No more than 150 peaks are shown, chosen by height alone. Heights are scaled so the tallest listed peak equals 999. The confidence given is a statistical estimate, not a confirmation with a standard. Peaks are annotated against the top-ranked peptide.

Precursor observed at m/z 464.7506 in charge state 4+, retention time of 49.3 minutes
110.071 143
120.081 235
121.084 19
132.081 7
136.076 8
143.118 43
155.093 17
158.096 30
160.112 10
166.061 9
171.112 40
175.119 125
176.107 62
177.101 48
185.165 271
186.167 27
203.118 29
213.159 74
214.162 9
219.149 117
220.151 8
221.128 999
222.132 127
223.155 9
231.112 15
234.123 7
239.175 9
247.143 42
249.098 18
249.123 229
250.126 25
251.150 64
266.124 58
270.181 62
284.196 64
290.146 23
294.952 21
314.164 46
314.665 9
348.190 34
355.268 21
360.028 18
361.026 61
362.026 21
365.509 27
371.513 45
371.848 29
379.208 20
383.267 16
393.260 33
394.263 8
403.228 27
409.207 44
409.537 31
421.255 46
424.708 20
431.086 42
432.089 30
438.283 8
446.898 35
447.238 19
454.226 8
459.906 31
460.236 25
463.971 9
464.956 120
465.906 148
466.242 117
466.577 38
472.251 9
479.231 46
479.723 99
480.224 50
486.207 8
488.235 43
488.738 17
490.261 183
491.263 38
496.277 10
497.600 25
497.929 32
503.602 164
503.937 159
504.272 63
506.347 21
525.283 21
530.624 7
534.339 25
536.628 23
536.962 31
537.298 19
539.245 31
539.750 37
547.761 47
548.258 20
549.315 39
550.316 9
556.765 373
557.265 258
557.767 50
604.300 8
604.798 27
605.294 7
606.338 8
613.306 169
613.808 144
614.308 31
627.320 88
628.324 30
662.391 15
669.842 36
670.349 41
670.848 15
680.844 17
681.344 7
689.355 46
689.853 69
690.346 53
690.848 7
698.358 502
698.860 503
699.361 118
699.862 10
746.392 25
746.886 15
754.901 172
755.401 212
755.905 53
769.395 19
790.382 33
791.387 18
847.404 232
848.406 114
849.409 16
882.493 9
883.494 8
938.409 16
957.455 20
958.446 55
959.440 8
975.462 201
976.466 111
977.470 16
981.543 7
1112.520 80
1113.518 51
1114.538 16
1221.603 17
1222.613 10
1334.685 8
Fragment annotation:
  175.119 y1 +R
  290.146 y2 +D
  403.228 y3 +L
  490.261 y4 +S
  627.320 y5 +H
  314.164 y5 2+
  790.382 y6 +Y
  847.404 y7 +G
  975.462 y8 +Q
  488.235 y8 2+
  1112.520 y9 +H
  556.765 y9 2+
  371.513 y9 3+
  613.306 y10 2+ +L
  409.207 y10 3+
  669.842 y11 2+ +L
  446.898 y11 3+
  698.358 y12 2+ +G
  754.901 y13 2+ +L
  503.602 y13 3+
  536.628 y14 3+ +V
  249.123 b2 +TF
  348.190 b3 +V
  472.251 y4-H2O
  957.455 y8-H2O
  479.231 y8-H2O 2+
  479.723 y8-NH3 2+
  547.761 y9-H2O 2+
  604.300 y10-H2O 2+
  604.798 y10-NH3 2+
  689.355 y12-H2O 2+
  746.392 y13-NH3 2+
  231.112 b2-H2O
  221.128 a2
  143.118 int(LG-CO)
  171.112 int(LG)
  185.165 int(VL-CO)
  213.159 int(VL)
  219.149 int(FV-CO)
  223.155 int(LH-CO)
  247.143 int(FV)
  251.150 int(LH)
  266.124 int(HQ)
  270.181 int(VLG)
  284.196 int(LGL)
  379.208 int(LHQ)
  383.267 int(VLGL)
  421.255 int(GLLH)
  486.207 int(HQGY)
  110.071 immonium H
  120.081 immonium F
  136.076 immonium Y
  121.084 immonium F 13C
  186.167 int(VL-CO) 13C
  214.162 int(VL) 13C
  220.151 int(FV-CO) 13C
  222.132 a2 13C
  250.126 b2 13C
  314.665 y5 2+ 13C
  371.848 y9 3+ 13C
  409.537 y10 3+ 13C
  480.224 y8-NH3 2+ 13C
  488.738 y8 2+ 13C
  491.263 y4 13C
  503.937 y13 3+ 13C
  504.272 y13 3+ 13C2
  536.962 y14 3+ 13C
  537.298 y14 3+ 13C2
  548.258 y9-H2O 2+ 13C
  557.265 y9 2+ 13C
  557.767 y9 2+ 13C2
  613.808 y10 2+ 13C
  614.308 y10 2+ 13C2
  628.324 y5 13C
  670.349 y11 2+ 13C
  670.848 y11 2+ 13C2
  689.853 y12-H2O 2+ 13C
  698.860 y12 2+ 13C
  699.361 y12 2+ 13C2
  699.862 y12 2+ 13C3
  755.401 y13 2+ 13C
  755.905 y13 2+ 13C2
  791.387 y6 13C
  848.406 y7 13C
  849.409 y7 13C2
  976.466 y8 13C
  977.470 y8 13C2
  1113.518 y9 13C
Best match: TFVLGLLHQGYHSLDR, probability 99%
Chemical formula: C85H130N24O23
Theoretical neutral mass: 1854.9741 Da
Explained intensity: 83%
Residues the ladder does not order: T1-F2

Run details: Sample species: Homo sapiens. Protein cleavage by trypsin. Frag. method: HCD.